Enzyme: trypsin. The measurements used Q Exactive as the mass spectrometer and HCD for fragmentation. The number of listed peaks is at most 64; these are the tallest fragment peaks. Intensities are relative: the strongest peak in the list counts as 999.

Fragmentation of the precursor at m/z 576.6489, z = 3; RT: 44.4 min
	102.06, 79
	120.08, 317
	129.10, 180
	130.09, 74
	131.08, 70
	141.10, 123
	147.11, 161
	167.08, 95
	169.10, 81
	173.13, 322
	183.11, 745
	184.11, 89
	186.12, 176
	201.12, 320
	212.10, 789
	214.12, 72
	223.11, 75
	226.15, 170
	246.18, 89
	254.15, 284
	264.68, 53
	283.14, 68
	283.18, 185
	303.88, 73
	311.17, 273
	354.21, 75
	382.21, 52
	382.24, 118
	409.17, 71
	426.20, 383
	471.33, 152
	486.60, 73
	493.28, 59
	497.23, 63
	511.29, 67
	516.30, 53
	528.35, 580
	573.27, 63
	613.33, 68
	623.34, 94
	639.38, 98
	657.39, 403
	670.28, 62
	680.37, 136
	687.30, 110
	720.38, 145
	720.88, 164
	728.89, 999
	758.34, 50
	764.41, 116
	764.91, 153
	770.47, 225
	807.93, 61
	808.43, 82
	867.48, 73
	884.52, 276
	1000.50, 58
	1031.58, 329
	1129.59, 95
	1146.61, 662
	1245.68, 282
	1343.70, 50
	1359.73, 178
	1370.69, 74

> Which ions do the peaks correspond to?
147.11 y1; 246.18 y2; 471.33 y4; 528.35 y5; 264.68 y5++; 657.39 y6; 770.47 y7; 884.52 y8; 1031.58 y9; 516.30 y9++; 1146.61 y10; 1245.68 y11; 623.34 y11++; 1359.73 y12; 680.37 y12++; 728.89 y13++; 764.41 y14++; 807.93 y15++; 201.12 b2; 129.10 y1-H2O; 130.09 y1-NH3; 639.38 y6-H2O; 867.48 y8-NH3; 1129.59 y10-NH3; 720.38 y13-NH3++; 183.11 b2-H2O; 254.15 b3-H2O; 173.13 a2; 141.10 int(AP-CO); 169.10 int(AP); 184.11 int(PN-CO); 186.12 int(NV-CO); 212.10 int(PN); 214.12 int(NV); 226.15 int(PK); 283.14 int(APN); 283.18 int(GPK); 311.17 int(PNV); 382.21 int(APNV); 382.24 int(GPKV); 426.20 int(PNVD); 573.27 int(PNVDF); 687.30 int(PNVDFN); 102.06 Imm-E; 120.08 Imm-F; 720.88 y13-NH3++ isotope; 764.91 y14++ isotope; 808.43 y15++ isotope

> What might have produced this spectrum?
ISAPNVDFNLEGPKVK
Probability: 99%

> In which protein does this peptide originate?
Neuroblast differentiation-associated protein AHNAK (AHNAK, Q09666), residues 5447 to 5462.

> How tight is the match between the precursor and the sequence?
Expected m/z 576.6491; deviation -0.3 ppm.

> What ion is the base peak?
Peak m/z 728.89 -> y13++: the last 13 residues (PNVDFNLEGPKVK), charge 2+.